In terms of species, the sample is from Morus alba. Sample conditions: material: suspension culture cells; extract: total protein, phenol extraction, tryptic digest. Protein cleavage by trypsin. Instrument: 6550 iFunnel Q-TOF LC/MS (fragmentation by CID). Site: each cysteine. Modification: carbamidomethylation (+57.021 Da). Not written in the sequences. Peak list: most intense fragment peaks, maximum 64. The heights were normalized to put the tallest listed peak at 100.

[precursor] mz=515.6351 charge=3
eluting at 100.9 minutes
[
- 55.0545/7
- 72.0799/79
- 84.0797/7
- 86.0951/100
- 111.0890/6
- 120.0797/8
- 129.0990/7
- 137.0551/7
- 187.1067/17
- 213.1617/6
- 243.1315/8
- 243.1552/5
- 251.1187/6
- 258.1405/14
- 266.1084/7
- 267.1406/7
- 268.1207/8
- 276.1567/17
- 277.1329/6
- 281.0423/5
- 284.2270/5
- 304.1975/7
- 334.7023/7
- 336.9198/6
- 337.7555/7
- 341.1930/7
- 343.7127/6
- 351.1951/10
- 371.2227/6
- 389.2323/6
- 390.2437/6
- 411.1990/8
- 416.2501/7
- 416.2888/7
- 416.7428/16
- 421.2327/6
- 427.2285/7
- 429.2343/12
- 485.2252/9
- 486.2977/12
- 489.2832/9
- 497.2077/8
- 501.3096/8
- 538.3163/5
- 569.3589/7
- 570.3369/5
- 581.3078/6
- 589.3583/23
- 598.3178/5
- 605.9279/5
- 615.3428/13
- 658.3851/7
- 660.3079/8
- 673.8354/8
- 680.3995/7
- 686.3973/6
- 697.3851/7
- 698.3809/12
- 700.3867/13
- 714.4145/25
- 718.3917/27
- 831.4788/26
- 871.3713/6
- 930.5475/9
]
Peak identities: y2 +EK = 276.1567; y3 +L = 389.2323; y5 +SL = 589.3583; y6 +E = 718.3917; y7 +I = 831.4788; y7^2+ = 416.2501; y8 +V = 930.5475; b2 +VS = 187.1067; b6 = 615.3428; b7 +V = 714.4145; y2-H2O = 258.1405; y3-H2O = 371.2227; y4-NH3^2+ = 243.1552; y6-H2O = 700.3867; y6-NH3^2+ = 351.1951; b4-H2O = 427.2285; b6-NH3 = 598.3178; b7-NH3 = 697.3851; IE internal = 243.1315; VIES internal = 429.2343; immonium V = 72.0799; immonium K-NH3 = 84.0797; immonium L/I = 86.0951
First choice: VSSK(carb)IGVIESLLEK
Match probability: 85%
Other possibilities: none close
Modifications: carbamylation on K4; Precursor mass error: +0.9 ppm; Share of listed intensity explained: 60%; Cleavages seen: 7 of 13; Observed mass: 1543.883 Da; Residues the ladder does not order: V1-S2, S3-G6, S10-L11, E13-K14